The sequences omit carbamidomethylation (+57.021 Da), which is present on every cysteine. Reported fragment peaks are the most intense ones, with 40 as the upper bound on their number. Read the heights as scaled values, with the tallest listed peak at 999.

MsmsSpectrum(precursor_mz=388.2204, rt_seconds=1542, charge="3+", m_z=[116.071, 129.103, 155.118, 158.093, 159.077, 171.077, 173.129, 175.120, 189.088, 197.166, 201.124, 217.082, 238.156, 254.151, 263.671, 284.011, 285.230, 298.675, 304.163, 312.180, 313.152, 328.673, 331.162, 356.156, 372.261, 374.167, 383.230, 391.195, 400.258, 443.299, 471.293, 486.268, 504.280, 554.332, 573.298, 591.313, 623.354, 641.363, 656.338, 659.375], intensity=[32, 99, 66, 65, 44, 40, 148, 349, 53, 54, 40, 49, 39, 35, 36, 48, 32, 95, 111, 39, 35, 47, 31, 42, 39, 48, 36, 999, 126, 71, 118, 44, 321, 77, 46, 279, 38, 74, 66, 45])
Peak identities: 175.12 is y1 +R, 304.16 is y2 +E, 391.20 is y3 +S, 504.28 is y4 +L, 591.31 is y5 +S, 400.26 is b4, 471.29 is b5 +A, 659.38 is b7 +TS, 158.09 is y1-NH3, 374.17 is y3-NH3, 486.27 is y4-H2O, 573.30 is y5-H2O, 383.23 is b4-NH3, 554.33 is b6-H2O, 641.36 is b7-H2O, 372.26 is a4, 443.30 is a5, 159.08 is int. SA, 171.08 is int. TS-H2O, 173.13 is int. IS-CO, 189.09 is int. TS, 201.12 is int. IS, 217.08 is int. SE, 331.16 is int. SAAT
Peptide candidates:
* KISAATSLSER (confidence 99%)
Calculated mass: 1161.6354 Da
Precursor error: +3.5 ppm
Bonds covered: 7 of 10
Species: Homo sapiens
Neutral mass: 1161.639 Da
Residues whose order the peaks leave open: K1-A4

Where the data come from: The material is from Homo sapiens. Digested with trypsin. Peptides were fragmented with HCD.